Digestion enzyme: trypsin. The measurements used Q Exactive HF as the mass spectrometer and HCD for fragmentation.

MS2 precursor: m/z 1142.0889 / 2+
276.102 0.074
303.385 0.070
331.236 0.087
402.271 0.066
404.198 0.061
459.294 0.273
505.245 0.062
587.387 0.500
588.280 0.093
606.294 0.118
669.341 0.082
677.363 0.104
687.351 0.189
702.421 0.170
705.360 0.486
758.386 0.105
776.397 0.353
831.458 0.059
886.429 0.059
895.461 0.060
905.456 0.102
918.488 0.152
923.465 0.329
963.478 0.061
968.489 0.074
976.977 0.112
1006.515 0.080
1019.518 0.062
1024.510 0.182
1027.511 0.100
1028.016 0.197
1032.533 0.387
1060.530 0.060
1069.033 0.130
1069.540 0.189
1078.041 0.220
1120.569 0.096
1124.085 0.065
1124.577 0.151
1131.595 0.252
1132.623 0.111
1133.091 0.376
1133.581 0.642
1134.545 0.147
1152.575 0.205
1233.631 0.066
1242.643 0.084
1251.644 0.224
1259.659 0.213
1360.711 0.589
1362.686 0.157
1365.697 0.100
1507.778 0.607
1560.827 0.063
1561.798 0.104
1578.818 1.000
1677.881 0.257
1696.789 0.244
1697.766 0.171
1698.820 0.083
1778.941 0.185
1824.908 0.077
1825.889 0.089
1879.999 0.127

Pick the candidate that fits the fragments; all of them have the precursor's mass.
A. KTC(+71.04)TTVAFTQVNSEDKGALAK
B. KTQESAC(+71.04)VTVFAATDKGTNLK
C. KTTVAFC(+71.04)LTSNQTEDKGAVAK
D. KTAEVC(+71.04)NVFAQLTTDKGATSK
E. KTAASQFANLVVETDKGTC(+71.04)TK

KTC(+71.04)TTVAFTQVNSEDKGALAK, option A. The number of matched b and y ions is 32 for A, 4 for B, 6 for C, 4 for D and 8 for E.

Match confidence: high
Matched peaks: internal TC(+71.04) at 276.102, y3+ at 331.236, y4+ at 402.271, b3+ at 404.198, y5+ at 459.294, b4+ at 505.245, y6+ at 587.387, b5-H2O+ at 588.280, b5+ at 606.294, a6+ at 677.363, b6-H2O+ at 687.351, y7+ at 702.421, b6+ at 705.360, b7-H2O+ at 758.386, b7+ at 776.397, y8+ at 831.458, b8-H2O+ at 905.456, y9+ at 918.488, b8+ at 923.465, b18++ at 976.977, b9-H2O+ at 1006.515, b9+ at 1024.510, y19++ at 1027.511, y19++ isotope at 1028.016, y10+ at 1032.533, b20-NH3++ at 1060.530, b20++ at 1069.033, y20-NH3++ at 1069.540, y20++ at 1078.041, a10+ at 1124.577, y11+ at 1131.595, precursor-H2O++ at 1133.091, precursor-NH3++ at 1133.581, b10+ at 1152.575, b11-H2O+ at 1233.631, y12-NH3+ at 1242.643, b11+ at 1251.644, y12+ at 1259.659, y13+ at 1360.711, b12+ at 1365.697, y14+ at 1507.778, y15-H2O+ at 1560.827, y15-NH3+ at 1561.798, y15+ at 1578.818, y16+ at 1677.881, b15+ at 1696.789, y17+ at 1778.941, b16+ at 1824.908, y18+ at 1879.999